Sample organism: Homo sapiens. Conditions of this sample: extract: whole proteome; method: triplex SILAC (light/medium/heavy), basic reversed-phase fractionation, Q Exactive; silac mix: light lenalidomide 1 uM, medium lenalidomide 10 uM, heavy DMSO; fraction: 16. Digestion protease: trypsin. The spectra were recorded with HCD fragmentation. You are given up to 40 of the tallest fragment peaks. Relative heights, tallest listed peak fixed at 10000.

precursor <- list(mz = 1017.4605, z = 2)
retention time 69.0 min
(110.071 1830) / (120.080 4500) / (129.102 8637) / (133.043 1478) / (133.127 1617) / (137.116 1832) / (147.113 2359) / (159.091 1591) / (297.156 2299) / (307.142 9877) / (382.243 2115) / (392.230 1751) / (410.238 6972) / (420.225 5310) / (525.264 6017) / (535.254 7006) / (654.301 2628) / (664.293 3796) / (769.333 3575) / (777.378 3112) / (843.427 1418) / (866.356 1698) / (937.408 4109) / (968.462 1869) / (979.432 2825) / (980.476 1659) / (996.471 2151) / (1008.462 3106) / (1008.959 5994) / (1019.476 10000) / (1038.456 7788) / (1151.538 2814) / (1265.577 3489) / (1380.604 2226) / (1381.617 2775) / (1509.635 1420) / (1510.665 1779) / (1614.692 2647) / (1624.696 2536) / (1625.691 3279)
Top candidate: (pyro)-QGKIDEDNLTC(cam)LEDLC(cam)K
Confidence: 0.99
Other possibilities: -
Modifications: cyclisation to pyroglutamate on the N-terminus, carbamidomethylation on C11 and carbamidomethylation on C16
Explained intensity: 82%
Backbone bonds with an ion: 14 of 16
Protein: Caspase-10 (CASP10, Q92851)
Taxon: Homo sapiens
Neutral mass: 2032.906 Da
Order not shown by the fragments: Q1-K3
Fragment assignments: 129.10: y1-18 | 133.04: Imm-C(cam) | 147.11: y1 | 297.16: b3 | 307.14: y2 | 382.24: a4 | 392.23: b4-18 | 410.24: b4 | 420.23: y3 | 525.26: b5 | 535.25: y4 | 654.30: b6 | 664.29: y5 | 769.33: b7 | 777.38: y6 | 866.36: b8-17 | 937.41: y7 | 968.46: a9 | 979.43: b9-17 | 996.47: b9 | 1008.46: prec-18^2+ | 1008.96: prec-17^2+ | 1038.46: y8 | 1151.54: y9 | 1265.58: y10 | 1380.60: y11 | 1381.62: y11 M+1 | 1509.64: y12 | 1614.69: b14 | 1624.70: y13 | 1625.69: y13 M+1